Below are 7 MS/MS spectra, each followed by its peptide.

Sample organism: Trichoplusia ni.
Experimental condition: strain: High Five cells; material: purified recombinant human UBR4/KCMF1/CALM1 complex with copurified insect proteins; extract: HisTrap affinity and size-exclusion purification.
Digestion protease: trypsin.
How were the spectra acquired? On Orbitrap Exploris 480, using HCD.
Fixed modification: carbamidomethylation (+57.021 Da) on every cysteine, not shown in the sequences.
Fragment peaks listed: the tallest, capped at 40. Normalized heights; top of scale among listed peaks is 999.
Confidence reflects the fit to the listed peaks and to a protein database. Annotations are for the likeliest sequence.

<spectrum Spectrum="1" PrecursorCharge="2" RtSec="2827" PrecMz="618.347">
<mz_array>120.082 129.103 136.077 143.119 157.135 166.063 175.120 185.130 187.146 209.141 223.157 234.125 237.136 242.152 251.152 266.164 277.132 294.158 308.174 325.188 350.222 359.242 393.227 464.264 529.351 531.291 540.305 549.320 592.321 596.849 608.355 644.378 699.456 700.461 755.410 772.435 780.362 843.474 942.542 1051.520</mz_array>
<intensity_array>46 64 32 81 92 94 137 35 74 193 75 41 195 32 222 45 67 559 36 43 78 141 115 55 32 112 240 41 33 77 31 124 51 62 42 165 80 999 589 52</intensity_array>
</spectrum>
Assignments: y(1) +R = 175.120, y(3) +AL = 359.242, y(5) +GD = 531.291, y(6) +I = 644.378, y(7) +Q = 772.435, y(8) +A = 843.474, y(9) +V = 942.542, y(10)++ +H = 540.305, b(2) +[+43.0058]-IH = 294.158, b(3) +V = 393.227, b(4) +A = 464.264, b(5) +Q = 592.321, y(7)-NH3 = 755.410, a(1) = 129.103, a(2) = 266.164, AL-CO internal = 157.135, AL internal = 185.130, HV-CO internal = 209.141, HV internal = 237.136, QI internal = 242.152, HVA internal = 308.174
Assignment: [+43.0058]-IHVAQIGDALR, 0.85
Formula: C53H90N18O16
Backbone bonds with an ion: 8 of 10
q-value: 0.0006

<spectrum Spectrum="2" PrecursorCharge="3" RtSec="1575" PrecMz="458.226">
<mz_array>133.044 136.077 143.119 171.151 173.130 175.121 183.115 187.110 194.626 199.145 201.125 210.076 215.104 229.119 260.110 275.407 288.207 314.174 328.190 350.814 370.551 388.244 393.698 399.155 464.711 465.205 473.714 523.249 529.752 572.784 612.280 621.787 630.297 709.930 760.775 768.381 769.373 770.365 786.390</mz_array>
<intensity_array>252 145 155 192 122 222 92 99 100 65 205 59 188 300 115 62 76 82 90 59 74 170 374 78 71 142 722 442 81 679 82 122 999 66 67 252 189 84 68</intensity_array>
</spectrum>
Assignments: y(1) +R = 175.121, y(3) +GR = 388.244, y(3)++ = 194.626, y(7) = 786.390, y(7)++ = 393.698, y(8)++ +C = 473.714, y(9)++ +V = 523.249, y(10)++ +V = 572.784, y(11)++ +D = 630.297, b(2) +ID = 229.119, b(3) +V = 328.190, y(7)-H2O = 768.381, y(8)-H2O++ = 464.711, y(8)-NH3++ = 465.205, y(11)-NH3++ = 621.787, a(2) = 201.125, VV-CO internal = 171.151, DV-CO internal = 187.110, VV internal = 199.145, DV internal = 215.104, VC internal = 260.110, DVV internal = 314.174, PEGD internal = 399.155, PEGDGR internal = 612.280, imm. C(cam) = 133.044
Assignment: IDVVCPEGDGRR, 0.99
Formula: C55H93N19O20S
Backbone bonds with an ion: 7 of 11
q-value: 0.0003
Cleavage: one end was not made by the enzyme

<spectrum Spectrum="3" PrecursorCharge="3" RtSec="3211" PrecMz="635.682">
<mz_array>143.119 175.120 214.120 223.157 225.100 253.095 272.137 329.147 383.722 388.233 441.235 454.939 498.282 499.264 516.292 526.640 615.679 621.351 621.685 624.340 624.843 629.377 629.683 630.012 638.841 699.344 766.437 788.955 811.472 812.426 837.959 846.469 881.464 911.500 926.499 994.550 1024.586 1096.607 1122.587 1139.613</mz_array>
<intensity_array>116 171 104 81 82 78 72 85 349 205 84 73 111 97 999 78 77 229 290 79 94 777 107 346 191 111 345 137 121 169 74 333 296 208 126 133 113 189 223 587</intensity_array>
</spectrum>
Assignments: y(1) +R = 175.120, y(3) +VN = 388.233, y(4) +Q = 516.292, y(5) +I = 629.377, y(6) +H = 766.437, y(6)++ = 383.722, y(7) +D = 881.464, y(7)++ = 441.235, y(8) +I = 994.550, y(13)++ = 788.955, y(14)++ +D = 846.469, b(2) +[+43.0058]-GL = 214.120, b(3) +D = 329.147, b(6) +VDR = 699.344, b(7) +L = 812.426, b(8) +V = 911.500, b(9) +I = 1024.586, b(10) +D = 1139.613, b(11)++ +H = 638.841, y(2)-NH3 = 272.137, y(4)-H2O = 498.282, y(4)-NH3 = 499.264, y(14)-NH3++ = 837.959, b(10)-NH3 = 1122.587, prec-H2O+++ = 629.683, prec-NH3+++ = 630.012, DH-CO internal = 225.100, DH internal = 253.095
Assignment: [+43.0058]-GLDVDRLVIDHIQVNR, 0.90
Formula: C81H137N27O26
Backbone bonds with an ion: 11 of 15
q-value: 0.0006

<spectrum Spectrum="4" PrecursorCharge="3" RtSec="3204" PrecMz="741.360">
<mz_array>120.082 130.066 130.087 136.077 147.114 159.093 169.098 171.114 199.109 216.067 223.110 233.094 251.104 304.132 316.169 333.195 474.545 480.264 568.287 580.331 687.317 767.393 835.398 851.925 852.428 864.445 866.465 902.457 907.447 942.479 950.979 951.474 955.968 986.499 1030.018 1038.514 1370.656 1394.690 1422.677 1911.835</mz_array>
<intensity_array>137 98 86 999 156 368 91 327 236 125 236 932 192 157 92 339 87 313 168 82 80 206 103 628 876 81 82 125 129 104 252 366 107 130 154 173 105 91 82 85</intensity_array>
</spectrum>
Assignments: y(1) +K = 147.114, y(2) +W = 333.195, y(3) +F = 480.264, y(6) +WSI = 866.465, y(8) +GD = 1038.514, y(14)++ = 851.925, y(15)++ +T = 902.457, y(16)++ +P = 950.979, y(17)++ +A = 986.499, y(18)++ +S = 1030.018, b(2) +YS = 251.104, y(1)-NH3 = 130.087, y(2)-NH3 = 316.169, b(2)-H2O = 233.094, b(3)-H2O = 304.132, a(2) = 223.110, AP internal = 169.098, PT-CO internal = 171.114, PT internal = 199.109, imm. F = 120.082, imm. Y = 136.077, imm. W = 159.093, y(14)++ isotope = 852.428, y(16)++ isotope = 951.474
Assignment: YSAPTPQRPAN[+0.9840]GDWSIFWK, 0.98
Formula: C104H144N26O29
Backbone bonds with an ion: 10 of 18

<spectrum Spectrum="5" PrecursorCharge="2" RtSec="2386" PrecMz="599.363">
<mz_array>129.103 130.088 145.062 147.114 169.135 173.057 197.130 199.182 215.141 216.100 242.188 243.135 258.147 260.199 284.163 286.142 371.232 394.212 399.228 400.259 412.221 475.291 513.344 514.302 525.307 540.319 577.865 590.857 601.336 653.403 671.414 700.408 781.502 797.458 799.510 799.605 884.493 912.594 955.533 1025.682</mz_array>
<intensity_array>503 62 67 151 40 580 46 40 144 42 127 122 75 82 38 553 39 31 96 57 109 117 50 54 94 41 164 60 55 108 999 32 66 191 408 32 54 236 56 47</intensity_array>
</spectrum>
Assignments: y(1) +K = 147.114, y(2) +I = 260.199, y(4) +SQ = 475.291, y(6) +PV = 671.414, y(7) +K = 799.510, y(7)++ = 400.259, y(8) +I = 912.594, y(9) +I = 1025.682, y(9)++ = 513.344, b(1) +[+43.0058]-E = 173.057, b(2) +I = 286.142, b(3) +I = 399.228, y(1)-H2O = 129.103, y(1)-NH3 = 130.088, y(2)-H2O = 242.188, y(6)-H2O = 653.403, y(7)-H2O = 781.502, a(1) = 145.062, a(2) = 258.147, a(3) = 371.232, prec-NH3++ = 590.857, PV-CO internal = 169.135, PV internal = 197.130, SQ internal = 216.100, PVS internal = 284.163, PVSQ internal = 412.221, PVSQI internal = 525.307
Assignment: [+43.0058]-EIIKPVSQIK, 0.90
Formula: C54H96N14O16
Backbone bonds with an ion: 7 of 9
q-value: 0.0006

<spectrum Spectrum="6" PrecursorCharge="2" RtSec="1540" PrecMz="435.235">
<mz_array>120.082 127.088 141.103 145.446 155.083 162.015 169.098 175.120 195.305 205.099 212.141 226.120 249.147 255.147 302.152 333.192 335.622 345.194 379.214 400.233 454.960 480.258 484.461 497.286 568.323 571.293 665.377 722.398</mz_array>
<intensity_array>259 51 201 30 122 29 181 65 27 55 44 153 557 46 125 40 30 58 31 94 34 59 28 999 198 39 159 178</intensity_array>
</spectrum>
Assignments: y(1) +R = 175.120, y(4) +GAP = 400.233, y(5) +P = 497.286, y(5)++ = 249.147, y(6) +A = 568.323, y(7) +P = 665.377, y(7)++ = 333.192, y(8) +G = 722.398, b(2) +FG = 205.099, b(3) +P = 302.152, y(2)-NH3 = 255.147, y(5)-NH3 = 480.258, GP-CO internal = 127.088, PA-CO internal = 141.103, GP internal = 155.083, PA internal = 169.098, GPA internal = 226.120, imm. F = 120.082
Assignment: FGPAPGAPR, 0.99
Formula: C40H60N12O10
Backbone bonds with an ion: 6 of 8
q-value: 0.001
Cleavage: one end was not made by the enzyme

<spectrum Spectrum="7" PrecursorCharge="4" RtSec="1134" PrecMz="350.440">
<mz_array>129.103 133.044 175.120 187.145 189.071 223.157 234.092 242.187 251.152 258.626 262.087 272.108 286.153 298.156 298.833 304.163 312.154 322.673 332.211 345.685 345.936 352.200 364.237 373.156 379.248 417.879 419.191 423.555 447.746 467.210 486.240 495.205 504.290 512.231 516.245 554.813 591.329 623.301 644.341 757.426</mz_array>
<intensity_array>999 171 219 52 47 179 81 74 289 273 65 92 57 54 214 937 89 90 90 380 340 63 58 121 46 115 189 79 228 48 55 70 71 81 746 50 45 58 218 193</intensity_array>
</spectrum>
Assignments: y(1) +R = 175.120, y(2) +E = 304.163, y(3) +D = 419.191, y(4) +P = 516.245, y(4)++ = 258.626, y(5) +K = 644.341, y(5)++ = 322.673, y(6) +L = 757.426, y(7)++ +H = 447.746, y(7)+++ = 298.833, y(8)++ +L = 504.290, y(9)++ +T = 554.813, y(10)+++ +C = 423.555, y(2)-H2O = 286.153, b(2)-NH3 = 272.108, b(3)-NH3 = 373.156, b(4)-NH3 = 486.240, b(5)-NH3 = 623.301, b(5)-NH3++ = 312.154, prec-NH3++++ = 345.685, LH-CO internal = 223.157, CT-CO internal = 234.092, LK internal = 242.187, LH internal = 251.152, CT internal = 262.087, TLH internal = 352.200, LHL internal = 364.237, HLK internal = 379.248, CTLH internal = 512.231, imm. C(cam) = 133.044, prec-NH3++++ isotope = 345.936
Assignment: KCTLHLKPDER selected as M+2, 0.99
Formula: C59H101N19O18S
Backbone bonds with an ion: 10 of 10
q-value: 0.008